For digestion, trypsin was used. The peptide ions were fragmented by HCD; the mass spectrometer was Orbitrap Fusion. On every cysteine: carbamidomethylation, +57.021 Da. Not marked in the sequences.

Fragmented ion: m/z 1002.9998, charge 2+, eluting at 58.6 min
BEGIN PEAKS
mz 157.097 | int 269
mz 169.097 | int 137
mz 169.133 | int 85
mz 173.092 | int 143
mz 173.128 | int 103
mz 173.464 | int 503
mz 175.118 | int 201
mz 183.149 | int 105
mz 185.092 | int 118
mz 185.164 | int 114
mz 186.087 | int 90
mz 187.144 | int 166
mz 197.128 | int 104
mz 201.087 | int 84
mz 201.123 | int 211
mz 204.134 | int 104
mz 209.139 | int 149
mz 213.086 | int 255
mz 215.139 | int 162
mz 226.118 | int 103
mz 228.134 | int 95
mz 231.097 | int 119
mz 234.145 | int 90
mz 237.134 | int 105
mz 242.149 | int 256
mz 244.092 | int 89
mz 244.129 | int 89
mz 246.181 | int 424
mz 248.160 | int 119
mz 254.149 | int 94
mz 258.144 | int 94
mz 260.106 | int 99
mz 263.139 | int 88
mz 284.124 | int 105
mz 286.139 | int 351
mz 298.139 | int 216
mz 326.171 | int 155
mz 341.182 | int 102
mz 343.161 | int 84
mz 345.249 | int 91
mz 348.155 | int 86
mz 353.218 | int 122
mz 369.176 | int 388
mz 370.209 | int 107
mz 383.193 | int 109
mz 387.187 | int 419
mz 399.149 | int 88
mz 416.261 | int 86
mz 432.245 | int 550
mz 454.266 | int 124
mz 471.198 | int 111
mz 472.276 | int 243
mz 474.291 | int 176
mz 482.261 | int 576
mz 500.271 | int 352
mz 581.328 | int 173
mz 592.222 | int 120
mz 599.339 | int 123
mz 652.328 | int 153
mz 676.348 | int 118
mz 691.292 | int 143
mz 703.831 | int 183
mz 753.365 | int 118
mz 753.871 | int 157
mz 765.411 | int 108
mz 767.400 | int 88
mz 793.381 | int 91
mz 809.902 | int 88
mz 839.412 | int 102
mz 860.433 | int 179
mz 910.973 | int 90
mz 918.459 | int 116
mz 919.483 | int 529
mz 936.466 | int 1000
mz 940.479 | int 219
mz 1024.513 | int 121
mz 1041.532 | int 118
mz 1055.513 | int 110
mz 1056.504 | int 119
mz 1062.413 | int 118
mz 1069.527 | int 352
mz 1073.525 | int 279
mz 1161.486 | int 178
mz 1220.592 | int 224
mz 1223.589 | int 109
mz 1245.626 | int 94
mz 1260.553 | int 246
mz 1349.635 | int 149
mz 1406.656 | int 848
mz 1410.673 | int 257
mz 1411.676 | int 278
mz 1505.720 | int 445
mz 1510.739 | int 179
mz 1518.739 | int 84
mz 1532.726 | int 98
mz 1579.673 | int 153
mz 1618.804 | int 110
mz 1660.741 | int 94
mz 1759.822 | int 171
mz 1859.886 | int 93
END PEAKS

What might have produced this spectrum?
GVETLVGEFHPYSDEVVK
Posterior probability: 99%

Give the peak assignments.
936.466: y8
1406.656: y12
482.261: b5-H2O
1505.720: y13
246.181: y2
387.187: b4
369.176: b4-H2O
500.271: b5
1069.527: b10
286.139: b3
1073.525: y9
157.097: b2
213.086: int ET-H2O
472.276: a5
1220.592: y10
703.831: y12++
860.433: y15++
474.291: y4
581.328: b6-H2O
1759.822: b16
187.144: int TL-CO
215.139: int TL
753.871: y13++ 13C
1349.635: y11
691.292: int PYSDEV
599.339: b6
592.222: int PYSDE
231.097: int ET
1056.504: y9-NH3
676.348: y6
1041.532: a10
753.365: y13++
918.459: y8-H2O
471.198: int GEFH
1618.804: y14
1055.513: y9-H2O
197.128: int TL-H2O
839.412: y7
258.144: a3
1660.741: b15
345.249: y3
809.902: y14++
348.155: int PYS

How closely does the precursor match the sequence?
The computed m/z is 1002.9993; the error is therefore +0.5 ppm.

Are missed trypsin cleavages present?
None were missed.

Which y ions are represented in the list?
y2, y3, y4, y6, y7, y8, y9, y10, y11, y12, y13, y14 and y15.

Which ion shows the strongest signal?
Assignment for m/z 936.466: y8, i.e. the last 8 residues (PYSDEVVK), charge 1+.